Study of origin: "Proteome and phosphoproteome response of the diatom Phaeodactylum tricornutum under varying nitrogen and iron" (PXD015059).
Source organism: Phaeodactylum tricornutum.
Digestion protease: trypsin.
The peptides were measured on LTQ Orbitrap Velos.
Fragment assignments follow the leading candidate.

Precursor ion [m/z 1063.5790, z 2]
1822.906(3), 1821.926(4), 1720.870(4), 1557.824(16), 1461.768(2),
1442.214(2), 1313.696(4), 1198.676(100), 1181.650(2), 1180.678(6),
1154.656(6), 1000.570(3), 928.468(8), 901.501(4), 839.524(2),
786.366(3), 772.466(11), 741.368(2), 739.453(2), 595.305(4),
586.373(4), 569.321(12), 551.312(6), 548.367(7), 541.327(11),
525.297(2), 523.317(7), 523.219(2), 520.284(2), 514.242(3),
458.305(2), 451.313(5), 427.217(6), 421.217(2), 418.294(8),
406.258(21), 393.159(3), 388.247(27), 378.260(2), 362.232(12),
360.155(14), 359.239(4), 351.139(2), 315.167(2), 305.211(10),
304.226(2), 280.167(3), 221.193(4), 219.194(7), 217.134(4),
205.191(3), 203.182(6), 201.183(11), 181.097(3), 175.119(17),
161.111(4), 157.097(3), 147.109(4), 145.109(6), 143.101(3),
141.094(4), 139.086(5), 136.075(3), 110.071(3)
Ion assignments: 175.119 y1; 359.239 y3; 458.305 y4; 586.373 y5; 772.466 y7; 901.501 y8; 1000.570 y9; 551.312 y10^2; 1198.676 y11; 1313.696 y12; 1557.824 y14; 1720.870 y15; 406.258 b1; 569.321 b2; 928.468 b5; 1180.678 y11-H2O; 1181.650 y11-NH3; 1821.926 b14-NH3; 378.260 a1; 541.327 a2; 315.167 int. SVQ; 360.155 int. PFD; 427.217 int. PTVE; 523.219 int. YPFD; 136.075 imm(Y); 305.211 cleaved tag
Candidates, best first:
* [iTRAQ8plex]-TYPFDPTVESVQVALR (99%)
Chemical formula: C90[13C]7H152N23[15N]O29
Monoisotopic mass: 2125.1362 Da
Matched intensity: 61%
Bonds covered: 12 of 15
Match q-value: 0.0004
From protein: Uncharacterized protein (PTTT1_LOCUS37588, A0A8J9X4X0)
Protein positions: 157-172